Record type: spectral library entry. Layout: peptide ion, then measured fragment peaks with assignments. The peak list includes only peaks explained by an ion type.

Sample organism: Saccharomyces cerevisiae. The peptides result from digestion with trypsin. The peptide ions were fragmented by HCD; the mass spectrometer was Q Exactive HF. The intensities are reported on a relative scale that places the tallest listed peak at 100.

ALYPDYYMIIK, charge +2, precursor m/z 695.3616
1) 129.102	8 y1-H2O
2) 130.086	8 y1-NH3
3) 136.076	100 Imm-Y
4) 147.113	13 y1
5) 157.133	28 a2
6) 185.092	5 int. PD-CO
7) 185.128	19 b2
8) 213.087	11 int. PD
9) 260.197	7 y2
10) 295.111	4 int. YM
11) 327.133	3 int. YY
12) 373.281	5 y3
13) 376.149	13 int. YPD
14) 442.162	5 int. DYY
15) 458.172	5 int. YYM
16) 504.322	7 y4
17) 521.768	8 y8²⁺
18) 539.214	11 int. YPDY
19) 667.381	4 y5
20) 670.254	19 int. PDYYM
21) 783.341	10 int. PDYYMI
22) 830.450	9 y6
23) 945.477	8 y7
24) 1042.526	12 y8
Probability: 99%

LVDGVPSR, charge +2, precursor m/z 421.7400
1) 70.066	16 Imm-P
2) 72.082	47 Imm-V
3) 86.097	100 Imm-L/I
4) 175.120	18 y1
5) 185.166	53 a2
6) 213.161	9 b2
7) 272.126	3 int. VDG
8) 342.178	18 y3-NH3
9) 359.205	12 y3
10) 515.295	36 y5
11) 630.322	33 y6
12) 729.395	7 y7
Probability: 99%